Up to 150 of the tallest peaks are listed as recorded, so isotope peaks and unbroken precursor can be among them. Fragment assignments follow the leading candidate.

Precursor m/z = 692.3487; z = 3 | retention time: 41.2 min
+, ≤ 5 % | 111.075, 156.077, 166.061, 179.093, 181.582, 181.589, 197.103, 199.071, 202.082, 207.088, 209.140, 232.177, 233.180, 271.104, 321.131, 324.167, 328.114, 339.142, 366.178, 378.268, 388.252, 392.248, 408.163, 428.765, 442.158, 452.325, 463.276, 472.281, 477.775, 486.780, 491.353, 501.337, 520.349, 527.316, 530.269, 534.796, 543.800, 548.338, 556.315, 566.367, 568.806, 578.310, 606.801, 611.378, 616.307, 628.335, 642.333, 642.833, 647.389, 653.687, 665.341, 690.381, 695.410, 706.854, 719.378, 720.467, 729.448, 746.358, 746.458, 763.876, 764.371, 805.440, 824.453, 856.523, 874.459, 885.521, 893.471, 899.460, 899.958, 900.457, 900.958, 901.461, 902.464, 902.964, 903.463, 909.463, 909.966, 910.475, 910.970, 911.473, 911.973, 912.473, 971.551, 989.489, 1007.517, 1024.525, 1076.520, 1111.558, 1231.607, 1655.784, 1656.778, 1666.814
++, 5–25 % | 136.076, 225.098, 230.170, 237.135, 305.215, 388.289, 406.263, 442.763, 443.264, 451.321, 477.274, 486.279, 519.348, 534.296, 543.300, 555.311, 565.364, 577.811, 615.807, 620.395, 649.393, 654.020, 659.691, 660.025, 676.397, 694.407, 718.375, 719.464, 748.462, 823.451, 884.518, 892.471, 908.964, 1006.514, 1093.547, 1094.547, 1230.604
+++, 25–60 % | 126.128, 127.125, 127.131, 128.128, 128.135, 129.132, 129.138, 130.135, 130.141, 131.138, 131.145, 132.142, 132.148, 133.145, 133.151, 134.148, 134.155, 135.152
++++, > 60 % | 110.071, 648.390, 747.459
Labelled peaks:
- imm. H, 110.071
- imm. H iso1, 111.075
- reporter ion, 126.128
- reporter ion, 127.125
- reporter ion, 127.131
- reporter ion, 128.128
- reporter ion, 128.135
- reporter ion, 129.132
- reporter ion, 129.138
- reporter ion, 130.135
- reporter ion, 130.141
- reporter ion, 131.138
- reporter ion, 131.145
- reporter ion, 132.142
- reporter ion, 132.148
- reporter ion, 133.145
- reporter ion, 133.151
- reporter ion, 134.148
- reporter ion, 134.155
- reporter ion, 135.152
- int HS-CO, 197.103
- int SN, 202.082
- int HS-H2O, 207.088
- int VH-CO, 209.140
- int HS, 225.098
- int VH, 237.135
- cleaved tag, 305.215
- int HSN-H2O, 321.131
- int VHS, 324.167
- int HSN, 339.142
- int EVH, 366.178
- a1, 378.268
- b1, 406.263
- b5(2+), 442.763
- b5(2+) iso1, 443.264
- y1, 451.321
- y1 iso1, 452.325
- b6-H2O(2+), 477.274
- b6-H2O(2+) iso1, 477.775
- b6(2+), 486.279
- b6(2+) iso1, 486.780
- a2, 491.353
- b2-H2O, 501.337
- b2, 519.348
- b2 iso1, 520.349
- b7-H2O(2+), 534.296
- b7-H2O(2+) iso1, 534.796
- b7(2+), 543.300
- b7(2+) iso1, 543.800
- y2-NH3, 548.338
- y2, 565.364
- y2 iso1, 566.367
- b8-H3PO4(2+), 577.811
- b8-H3PO4(2+) iso1, 578.310
- y8-H3PO4(2+), 615.807
- y8-H3PO4(2+) iso1, 616.307
- a3, 620.395
- b9-H3PO4(2+), 642.333
- b9-H3PO4(2+) iso1, 642.833
- b3, 648.390
- b3 iso1, 649.393
- precursor-H3PO4(3+), 659.691
- precursor-H3PO4(3+) iso1, 660.025
- y9-H3PO4(2+), 665.341
- y3-H2O, 676.397
- y3, 694.407
- y3 iso1, 695.410
- b10-H3PO4(2+), 706.854
- a4, 719.464
- a4 iso1, 720.467
- b4-H2O, 729.448
- b4, 747.459
- b4 iso1, 748.462
- b11-H3PO4(2+), 763.876
- b11-H3PO4(2+) iso1, 764.371
- y4-H2O, 805.440
- y4, 823.451
- y4 iso1, 824.453
- a5, 856.523
- b5, 884.518
- b5 iso1, 885.521
- y5-H3PO4, 892.471
- y5-H3PO4 iso1, 893.471
- b6, 971.551
- y6-H3PO4, 1006.514
- y6-H3PO4 iso1, 1007.517
- y7-H3PO4, 1093.547
- y7-H3PO4 iso1, 1094.547
- y8-H3PO4, 1230.604
- y8-H3PO4 iso1, 1231.607
Candidate: [TMTpro]-TIEVHSNS[Phospho]EENK[TMTpro] [more likely than not]; or [TMTpro]-TIEVHS[Phospho]NSEENK[TMTpro] [less likely]
The peaks do not settle the modification site.
Species: Plasmodium falciparum
Neutral mass: 2074.024 Da

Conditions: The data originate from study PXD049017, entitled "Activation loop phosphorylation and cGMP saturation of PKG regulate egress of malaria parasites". The biological source of the sample is Plasmodium falciparum 3D7. The peptides come from proteins digested with trypsin. Instrument = Orbitrap Eclipse; fragmentation = HCD.